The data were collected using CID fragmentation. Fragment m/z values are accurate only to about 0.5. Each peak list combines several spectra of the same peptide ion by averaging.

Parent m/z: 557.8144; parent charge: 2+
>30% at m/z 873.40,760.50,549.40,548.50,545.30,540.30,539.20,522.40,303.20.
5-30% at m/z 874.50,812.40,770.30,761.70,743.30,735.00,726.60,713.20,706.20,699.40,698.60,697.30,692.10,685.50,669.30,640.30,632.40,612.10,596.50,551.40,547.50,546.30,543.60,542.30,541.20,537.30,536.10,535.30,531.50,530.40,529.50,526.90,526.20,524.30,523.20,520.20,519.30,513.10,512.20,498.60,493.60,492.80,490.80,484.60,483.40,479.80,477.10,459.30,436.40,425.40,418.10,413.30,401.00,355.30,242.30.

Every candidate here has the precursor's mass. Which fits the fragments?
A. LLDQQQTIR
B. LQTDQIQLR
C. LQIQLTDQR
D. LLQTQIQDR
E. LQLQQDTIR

Option C. In terms of matched b and y ions, the counts are 1 for A, 4 for B, 12 for C, 5 for D and 7 for E.

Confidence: 99%
Marked peaks: precursor-H2O^2 548.50; y7 873.40; y2 303.20; y6 760.50; y4 519.30; y5 632.40; b2 242.30; b7 812.40; y3 418.10; y7 iso1 874.50; b5 596.50; b4 483.40; b3 355.30; y4 iso1 520.20